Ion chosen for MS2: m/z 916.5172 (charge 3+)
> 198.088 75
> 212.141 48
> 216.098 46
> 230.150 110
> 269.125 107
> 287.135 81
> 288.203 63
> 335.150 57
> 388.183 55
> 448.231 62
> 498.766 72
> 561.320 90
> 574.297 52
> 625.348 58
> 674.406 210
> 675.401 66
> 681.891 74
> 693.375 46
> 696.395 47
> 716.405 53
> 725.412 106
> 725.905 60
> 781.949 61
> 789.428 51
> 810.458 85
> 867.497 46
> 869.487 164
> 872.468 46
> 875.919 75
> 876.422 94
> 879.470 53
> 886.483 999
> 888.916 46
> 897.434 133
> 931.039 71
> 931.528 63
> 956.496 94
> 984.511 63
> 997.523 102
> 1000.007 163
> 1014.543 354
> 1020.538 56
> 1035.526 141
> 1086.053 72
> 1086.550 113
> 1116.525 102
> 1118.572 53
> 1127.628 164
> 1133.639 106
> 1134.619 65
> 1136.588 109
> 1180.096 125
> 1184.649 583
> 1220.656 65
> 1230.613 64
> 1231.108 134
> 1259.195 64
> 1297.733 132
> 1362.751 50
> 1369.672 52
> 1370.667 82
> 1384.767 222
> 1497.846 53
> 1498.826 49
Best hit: TKPTQHSVKELLSIGIQPDILIC(+57.02)R as its M+1 isotope
Match confidence: very strong
Modified residues: carbamidomethylation on C23; Formula: C121H208N34O36S; Calculated monoisotopic mass: 2745.5211 Da; Share of listed intensity explained: 56%; Neutral mass: 2746.530 Da (M+1 peak); Residues whose order the peaks leave open: T1-K2, P3-H6, S7-V8, K9-L11, C23-R24
Peak assignments: 335.150 = y2; 448.231 = y3; 561.320 = y4; 674.406 = y5; 789.428 = y6; 886.483 = y7; 1014.543 = y8; 1127.628 = y9; 1184.649 = y10; 1297.733 = y11; 1384.767 = y12; 1497.846 = y13; 1259.195 = y22^2; 230.150 = b2; 693.375 = b6; 879.470 = b8; 625.348 = b11^2; 681.891 = b12^2; 725.412 = b13^2; 781.949 = b14^2; 810.458 = b15^2; 931.039 = b17^2; 997.523 = y8-NH3; 498.766 = y8-H2O^2; 212.141 = b2-H2O; 716.405 = b13-H2O^2

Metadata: Proteins were digested with trypsin. Acquisition: HCD on Q Exactive.